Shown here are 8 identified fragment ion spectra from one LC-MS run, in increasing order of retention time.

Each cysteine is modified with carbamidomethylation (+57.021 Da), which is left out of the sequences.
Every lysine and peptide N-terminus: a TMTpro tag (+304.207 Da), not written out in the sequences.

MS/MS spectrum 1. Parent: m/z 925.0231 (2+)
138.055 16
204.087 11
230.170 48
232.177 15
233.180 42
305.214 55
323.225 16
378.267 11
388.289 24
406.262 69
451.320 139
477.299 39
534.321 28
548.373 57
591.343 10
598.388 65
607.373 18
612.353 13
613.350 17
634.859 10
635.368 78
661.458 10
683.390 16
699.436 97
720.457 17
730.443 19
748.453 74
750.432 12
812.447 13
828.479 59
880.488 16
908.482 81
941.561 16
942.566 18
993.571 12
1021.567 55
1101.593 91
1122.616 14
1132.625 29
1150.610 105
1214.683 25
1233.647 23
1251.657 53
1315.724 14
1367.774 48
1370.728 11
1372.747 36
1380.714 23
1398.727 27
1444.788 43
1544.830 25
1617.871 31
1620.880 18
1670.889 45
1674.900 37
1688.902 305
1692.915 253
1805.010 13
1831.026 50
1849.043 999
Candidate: TAGTICLETFK (prob. 0.99)
Backbone bonds with an ion: 10 of 10
Stretches of unproven order: none
Fragment assignments: 305.214 intact tag | 378.267 a1 | 406.262 b1 | 451.320 y1 | 477.299 b2 | 534.321 b3 | 598.388 y2 | 607.373 a4 | 635.368 b4 | 699.436 y3 | 720.457 a5 | 730.443 b5-18 | 748.453 b5 | 828.479 y4 | 880.488 a6 | 908.482 b6 | 941.561 y5 | 942.566 y5 M+1 | 993.571 a7 | 1021.567 b7 | 1101.593 y6 | 1122.616 a8 | 1150.610 b8 | 1214.683 y7 | 1233.647 b9-18 | 1251.657 b9 | 1315.724 y8 | 1370.728 a10 | 1372.747 y9 | 1380.714 b10-18 | 1398.727 b10 | 1849.043 p

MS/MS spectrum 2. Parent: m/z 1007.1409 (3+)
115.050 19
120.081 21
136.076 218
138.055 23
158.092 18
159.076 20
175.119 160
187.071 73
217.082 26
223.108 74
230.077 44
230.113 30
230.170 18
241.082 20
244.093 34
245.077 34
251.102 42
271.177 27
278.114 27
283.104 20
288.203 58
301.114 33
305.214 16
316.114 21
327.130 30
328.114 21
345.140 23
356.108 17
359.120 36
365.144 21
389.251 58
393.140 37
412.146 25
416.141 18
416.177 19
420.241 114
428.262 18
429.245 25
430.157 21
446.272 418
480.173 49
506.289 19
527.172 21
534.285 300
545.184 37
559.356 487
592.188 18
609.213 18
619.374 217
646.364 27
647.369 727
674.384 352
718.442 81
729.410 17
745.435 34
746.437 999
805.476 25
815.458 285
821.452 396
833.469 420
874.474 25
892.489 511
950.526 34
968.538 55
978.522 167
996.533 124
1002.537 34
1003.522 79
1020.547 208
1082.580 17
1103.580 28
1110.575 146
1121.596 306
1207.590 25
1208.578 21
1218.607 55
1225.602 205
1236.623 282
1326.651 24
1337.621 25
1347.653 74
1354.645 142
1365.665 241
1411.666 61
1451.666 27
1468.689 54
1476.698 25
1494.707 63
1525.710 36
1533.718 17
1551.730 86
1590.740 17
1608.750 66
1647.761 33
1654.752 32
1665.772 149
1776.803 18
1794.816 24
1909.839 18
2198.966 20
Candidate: DNIVSYNDEGGGEEDTQAFDIGTLR (prob. 0.99)
Backbone bonds with an ion: 24 of 24
Stretches of unproven order: none
Fragment assignments: 115.050 int. GG | 120.081 immonium F | 136.076 immonium Y | 158.092 y1-17 | 159.076 int. GT | 175.119 y1 | 187.071 int. EG | 217.082 int. DT | 223.108 int. SY-28 | 230.077 int. ND | 230.113 int. TQ | 244.093 int. EGG | 245.077 int. DE | 251.102 int. SY | 271.177 y2-17 | 278.114 int. YN | 288.203 y2 | 301.114 int. EGGG | 305.214 intact tag | 316.114 int. GEE | 327.130 int. DTQ-18 | 345.140 int. DTQ | 359.120 int. NDE | 365.144 int. SYN | 389.251 y3 | 393.140 int. YND | 416.141 int. NDEG | 416.177 int. DTQA | 420.241 b1 | 428.262 y4-18 | 429.245 y4-17 | 446.272 y4 | 480.173 int. SYND | 506.289 a2 | 534.285 b2 | 559.356 y5 | 619.374 a3 | 647.369 b3 | 674.384 y6 | 718.442 a4 | 729.410 b4-17 | 746.437 b4 | 805.476 a5 | 815.458 b5-18 | 821.452 y7 | 833.469 b5 | 874.474 y8-18 | 892.489 y8 | 968.538 a6 | 978.522 b6-18 | 996.533 b6 | 1002.537 y9-18 | 1003.522 y9-17 | 1020.547 y9 | 1082.580 a7 | 1103.580 y10-18 | 1110.575 b7 | 1121.596 y10 | 1207.590 b8-18 | 1208.578 b8-17 | 1218.607 y11-18 | 1225.602 b8 | 1236.623 y11 | 1326.651 a9 | 1337.621 b9-17 | 1347.653 y12-18 | 1354.645 b9 | 1365.665 y12 | 1411.666 b10 | 1451.666 b11-17 | 1468.689 b11 | 1476.698 y13-18 | 1494.707 y13 | 1525.710 b12 | 1533.718 y14-18 | 1551.730 y14 | 1590.740 y15-18 | 1608.750 y15 | 1647.761 y16-18 | 1654.752 b13 | 1665.772 y16 | 1776.803 y17-18 | 1794.816 y17 | 1909.839 y18 | 2198.966 b18

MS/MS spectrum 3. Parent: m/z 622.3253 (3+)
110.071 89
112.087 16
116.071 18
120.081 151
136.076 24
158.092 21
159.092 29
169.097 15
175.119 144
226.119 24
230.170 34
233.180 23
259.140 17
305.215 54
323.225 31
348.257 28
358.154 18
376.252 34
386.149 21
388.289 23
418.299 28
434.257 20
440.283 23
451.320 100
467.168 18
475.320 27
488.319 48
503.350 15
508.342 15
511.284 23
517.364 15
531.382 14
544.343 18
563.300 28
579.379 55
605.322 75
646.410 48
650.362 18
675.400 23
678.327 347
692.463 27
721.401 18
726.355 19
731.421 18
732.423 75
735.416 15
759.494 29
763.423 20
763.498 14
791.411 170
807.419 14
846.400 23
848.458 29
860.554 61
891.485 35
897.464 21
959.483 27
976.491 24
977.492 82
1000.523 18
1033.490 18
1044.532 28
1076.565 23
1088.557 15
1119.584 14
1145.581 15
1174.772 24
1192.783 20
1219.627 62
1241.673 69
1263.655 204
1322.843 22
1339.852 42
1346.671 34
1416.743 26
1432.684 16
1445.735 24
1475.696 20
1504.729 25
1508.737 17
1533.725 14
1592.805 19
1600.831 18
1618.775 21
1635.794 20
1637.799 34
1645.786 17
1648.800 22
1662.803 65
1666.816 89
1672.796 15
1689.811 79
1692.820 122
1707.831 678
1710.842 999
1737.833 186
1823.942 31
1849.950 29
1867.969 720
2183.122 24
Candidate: EEDIVEDGWTIVR (prob. 0.90)
Backbone bonds with an ion: 7 of 12
Stretches of unproven order: V5-D7, G8-W9, T10-V12
Fragment assignments: 112.087 immonium R-17 | 158.092 y1-17 | 159.092 immonium W | 175.119 y1 | 305.215 intact tag | 434.257 b1 | 488.319 y4 | 563.300 b2 | 678.327 b3 | 731.421 y6 | 791.411 b4

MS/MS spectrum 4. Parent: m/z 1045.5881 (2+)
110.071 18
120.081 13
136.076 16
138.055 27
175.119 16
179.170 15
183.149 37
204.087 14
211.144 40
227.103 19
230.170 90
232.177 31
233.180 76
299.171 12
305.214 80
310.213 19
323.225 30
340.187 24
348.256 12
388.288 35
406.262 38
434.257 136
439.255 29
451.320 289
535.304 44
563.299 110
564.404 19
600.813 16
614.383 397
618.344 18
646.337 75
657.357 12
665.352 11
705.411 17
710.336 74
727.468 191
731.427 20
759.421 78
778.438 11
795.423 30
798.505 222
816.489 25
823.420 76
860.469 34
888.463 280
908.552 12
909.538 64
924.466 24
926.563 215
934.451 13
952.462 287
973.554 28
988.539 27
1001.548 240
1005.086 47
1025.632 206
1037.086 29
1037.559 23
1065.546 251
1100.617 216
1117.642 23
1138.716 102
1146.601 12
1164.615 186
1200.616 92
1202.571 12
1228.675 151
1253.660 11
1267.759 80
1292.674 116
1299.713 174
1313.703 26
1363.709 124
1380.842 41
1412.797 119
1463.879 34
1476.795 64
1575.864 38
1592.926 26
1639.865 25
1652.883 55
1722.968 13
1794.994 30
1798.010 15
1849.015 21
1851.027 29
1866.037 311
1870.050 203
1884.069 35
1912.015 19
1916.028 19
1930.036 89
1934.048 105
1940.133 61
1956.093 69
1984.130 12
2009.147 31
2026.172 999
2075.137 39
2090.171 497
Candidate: EEM(+15.99)LEIVQAIYK (prob. 0.99)
Backbone bonds with an ion: 11 of 11
Protein match: Neuron-specific calcium-binding protein hippocalcin (Hpca, P84076)
Stretches of unproven order: none
Fragment assignments: 136.076 immonium Y | 299.171 int. VQA | 305.214 intact tag | 406.262 a1 | 434.257 b1 | 451.320 y1 | 535.304 a2 | 563.299 b2 | 614.383 y2 | 646.337 b3-64 | 710.336 b3 | 727.468 y3 | 759.421 b4-64 | 795.423 a4 | 798.505 y4 | 823.420 b4 | 888.463 b5-64 | 909.538 y5-17 | 924.466 a5 | 926.563 y5 | 934.451 b5-18 | 952.462 b5 | 1001.548 b6-64 | 1025.632 y6 | 1065.546 b6 | 1100.617 b7-64 | 1138.716 y7 | 1146.601 b7-18 | 1164.615 b7 | 1228.675 b8-64 | 1267.759 y8 | 1292.674 b8 | 1299.713 b9-64 | 1363.709 b9 | 1380.842 y9 | 1412.797 b10-64 | 1463.879 y10-64 | 1476.795 b10 | 1575.864 b11-64 | 1592.926 y11-64 | 1639.865 b11 | 2090.171 p

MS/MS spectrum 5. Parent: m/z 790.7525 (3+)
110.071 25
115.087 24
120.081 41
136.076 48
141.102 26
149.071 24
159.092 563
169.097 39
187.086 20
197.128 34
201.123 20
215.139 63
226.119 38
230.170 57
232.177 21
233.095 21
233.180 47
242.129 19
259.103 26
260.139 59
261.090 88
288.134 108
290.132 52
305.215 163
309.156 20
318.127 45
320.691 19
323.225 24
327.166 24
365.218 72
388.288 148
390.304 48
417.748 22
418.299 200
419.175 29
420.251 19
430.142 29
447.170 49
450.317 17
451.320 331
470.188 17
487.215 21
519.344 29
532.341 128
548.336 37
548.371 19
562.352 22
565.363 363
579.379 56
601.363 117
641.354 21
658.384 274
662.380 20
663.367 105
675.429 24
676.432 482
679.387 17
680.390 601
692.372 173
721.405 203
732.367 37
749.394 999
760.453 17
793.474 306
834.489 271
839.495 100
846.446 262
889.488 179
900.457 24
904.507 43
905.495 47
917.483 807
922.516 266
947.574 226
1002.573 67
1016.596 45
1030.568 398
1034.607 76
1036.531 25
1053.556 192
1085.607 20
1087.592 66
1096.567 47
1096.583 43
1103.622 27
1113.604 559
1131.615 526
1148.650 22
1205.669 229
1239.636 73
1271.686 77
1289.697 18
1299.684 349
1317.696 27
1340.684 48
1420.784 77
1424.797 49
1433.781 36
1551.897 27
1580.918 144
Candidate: INCGPALTWMEIDNK (prob. 0.99)
Backbone bonds with an ion: 14 of 14
Protein match: Rho GTPase activating protein 32 (Arhgap32, A0ABK0LN08)
Stretches of unproven order: none
Fragment assignments: 141.102 int. PA-28 | 159.092 immonium W | 169.097 int. PA | 197.128 int. LT-18 | 215.139 int. LT | 226.119 int. GPA | 233.095 int. ME-28 | 260.139 int. TW-28 | 261.090 int. ME | 288.134 int. TW | 290.132 int. WM-28 | 305.215 intact tag | 318.127 int. WM | 390.304 a1 | 418.299 b1 | 419.175 int. TWM | 447.170 int. WME | 451.320 y1 | 532.341 b2 | 548.336 y2-17 | 565.363 y2 | 662.380 y3-18 | 663.367 y3-17 | 680.390 y3 | 692.372 b3 | 732.367 b4-17 | 749.394 b4 | 793.474 y4 | 846.446 b5 | 889.488 a6 | 900.457 b6-17 | 904.507 y5-18 | 905.495 y5-17 | 917.483 b6 | 922.516 y5 | 1002.573 a7 | 1030.568 b7 | 1036.531 y6-17 | 1053.556 y6 | 1103.622 a8 | 1113.604 b8-18 | 1131.615 b8 | 1239.636 y7 | 1289.697 a9 | 1299.684 b9-18 | 1317.696 b9 | 1340.684 y8

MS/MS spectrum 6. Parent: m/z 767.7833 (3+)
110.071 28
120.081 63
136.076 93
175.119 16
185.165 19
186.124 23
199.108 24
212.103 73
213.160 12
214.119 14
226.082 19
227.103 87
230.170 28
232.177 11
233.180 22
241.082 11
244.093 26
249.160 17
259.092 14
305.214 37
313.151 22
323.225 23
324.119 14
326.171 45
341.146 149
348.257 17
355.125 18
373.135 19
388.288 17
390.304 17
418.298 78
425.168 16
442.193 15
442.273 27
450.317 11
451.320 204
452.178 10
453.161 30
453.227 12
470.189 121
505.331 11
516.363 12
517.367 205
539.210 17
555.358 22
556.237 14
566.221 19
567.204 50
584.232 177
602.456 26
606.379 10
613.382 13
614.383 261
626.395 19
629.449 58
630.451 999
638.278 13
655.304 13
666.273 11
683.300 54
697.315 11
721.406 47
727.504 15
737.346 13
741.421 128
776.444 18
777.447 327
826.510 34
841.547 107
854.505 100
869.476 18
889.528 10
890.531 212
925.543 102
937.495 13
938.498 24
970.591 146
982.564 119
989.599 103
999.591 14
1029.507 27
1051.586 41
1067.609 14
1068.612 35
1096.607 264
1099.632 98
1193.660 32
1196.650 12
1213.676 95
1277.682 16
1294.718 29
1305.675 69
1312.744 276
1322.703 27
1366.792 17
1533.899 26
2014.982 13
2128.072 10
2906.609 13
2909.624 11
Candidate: IVIPNEENVVIYYK (prob. 0.99)
Backbone bonds with an ion: 13 of 13
Protein match: Exosome RNA helicase MTR4 (Mtrex, A0A8I5ZXU0)
Stretches of unproven order: none
Fragment assignments: 136.076 immonium Y | 185.165 int. VI-28 | 186.124 int. NV-28 | 212.103 int. PN | 213.160 int. VI | 214.119 int. NV | 226.082 int. NE-18 | 241.082 int. EE-18 | 244.093 int. NE | 259.092 int. EE | 305.214 intact tag | 341.146 int. PNE | 355.125 int. NEE-18 | 373.135 int. NEE | 390.304 a1 | 418.298 b1 | 451.320 y1 | 470.189 int. PNEE | 517.367 b2 | 584.232 int. PNEEN | 602.456 a3 | 614.383 y2 | 630.451 b3 | 683.300 int. PNEENV | 727.504 b4 | 777.447 y3 | 841.547 b5 | 890.531 y4 | 970.591 b6 | 989.599 y5 | 1099.632 b7 | 1196.650 b8-17 | 1213.676 b8 | 1312.744 b9

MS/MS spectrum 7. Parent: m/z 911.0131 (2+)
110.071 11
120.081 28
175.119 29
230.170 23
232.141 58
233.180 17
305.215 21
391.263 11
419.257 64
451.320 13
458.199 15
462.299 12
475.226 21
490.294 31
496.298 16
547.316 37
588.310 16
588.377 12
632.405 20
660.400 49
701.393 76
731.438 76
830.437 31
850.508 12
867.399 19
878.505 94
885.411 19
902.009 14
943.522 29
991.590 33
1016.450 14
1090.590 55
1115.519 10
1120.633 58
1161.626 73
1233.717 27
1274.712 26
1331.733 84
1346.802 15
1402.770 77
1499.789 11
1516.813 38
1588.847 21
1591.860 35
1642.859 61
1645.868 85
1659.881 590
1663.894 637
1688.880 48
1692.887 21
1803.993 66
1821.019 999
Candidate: NAGLAFIELINEGR (prob. 0.99)
Backbone bonds with an ion: 12 of 13
Protein match: Neurobeachin (Nbea, A0A8I6AP41)
Stretches of unproven order: N11-E12
Fragment assignments: 120.081 immonium F | 175.119 y1 | 232.141 y2 | 305.215 intact tag | 391.263 a1 | 419.257 b1 | 458.199 y4-17 | 462.299 a2 | 475.226 y4 | 490.294 b2 | 547.316 b3 | 588.310 y5 | 632.405 a4 | 660.400 b4 | 701.393 y6 | 731.438 b5 | 830.437 y7 | 850.508 a6 | 878.505 b6 | 902.009 p-18^2 | 943.522 y8 | 991.590 b7 | 1090.590 y9 | 1120.633 b8 | 1161.626 y10 | 1233.717 b9 | 1274.712 y11 | 1331.733 y12 | 1346.802 b10 | 1402.770 y13 | 1821.019 p

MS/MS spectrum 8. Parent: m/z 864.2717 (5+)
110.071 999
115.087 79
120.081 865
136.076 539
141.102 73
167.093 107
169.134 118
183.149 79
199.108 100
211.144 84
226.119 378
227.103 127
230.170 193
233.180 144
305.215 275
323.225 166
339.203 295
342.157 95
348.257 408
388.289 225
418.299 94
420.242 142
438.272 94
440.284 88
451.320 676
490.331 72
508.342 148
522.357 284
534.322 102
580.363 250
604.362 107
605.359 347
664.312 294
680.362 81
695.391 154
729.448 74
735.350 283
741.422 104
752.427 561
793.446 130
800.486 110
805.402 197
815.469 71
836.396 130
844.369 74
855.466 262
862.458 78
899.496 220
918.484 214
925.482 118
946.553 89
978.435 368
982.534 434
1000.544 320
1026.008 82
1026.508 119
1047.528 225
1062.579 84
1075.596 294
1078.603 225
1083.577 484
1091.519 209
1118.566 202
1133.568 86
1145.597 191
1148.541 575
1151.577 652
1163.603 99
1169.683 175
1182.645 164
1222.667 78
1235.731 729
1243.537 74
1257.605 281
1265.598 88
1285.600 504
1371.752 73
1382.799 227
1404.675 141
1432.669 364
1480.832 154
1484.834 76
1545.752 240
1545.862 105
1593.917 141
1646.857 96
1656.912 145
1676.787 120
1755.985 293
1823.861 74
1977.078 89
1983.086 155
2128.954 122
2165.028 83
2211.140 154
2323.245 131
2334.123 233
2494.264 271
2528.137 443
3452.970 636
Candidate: AASAFFTYVSLNQEGKPLPVPQLVPETEDEK (prob. 0.90)
Backbone bonds with an ion: 13 of 30
Protein match: Cytosolic acyl coenzyme A thioester hydrolase (Acot7, Q64559)
Stretches of unproven order: A1-S3, V9-S10, L11-K16, P17-V24, P25-E26, T27-E28
Fragment assignments: 120.081 immonium F | 136.076 immonium Y | 305.215 intact tag | 339.203 int. PQL | 348.257 a1 | 438.272 int. VPQL | 451.320 y1 | 534.322 b3 | 580.363 y2 | 605.359 b4 | 695.391 y3 | 752.427 b5 | 899.496 b6 | 925.482 y5 | 982.534 b7-18 | 1000.544 b7 | 1133.568 y7-18 | 1145.597 b8-18 | 1151.577 y7 | 1163.603 b8 | 1484.834 y21^2 | 1977.078 y15-18 | 2323.245 b16

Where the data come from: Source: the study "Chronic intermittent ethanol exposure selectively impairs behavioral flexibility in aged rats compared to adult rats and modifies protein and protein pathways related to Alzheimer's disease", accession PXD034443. The sample originates from Rattus norvegicus. Experimental condition: material: hippocampus; time: aged (70 weeks old at start); tmt mix: ethanol gavage and water gavage rats; fraction: 8. The proteins were cleaved with trypsin. Instrument of acquisition: Q Exactive HF.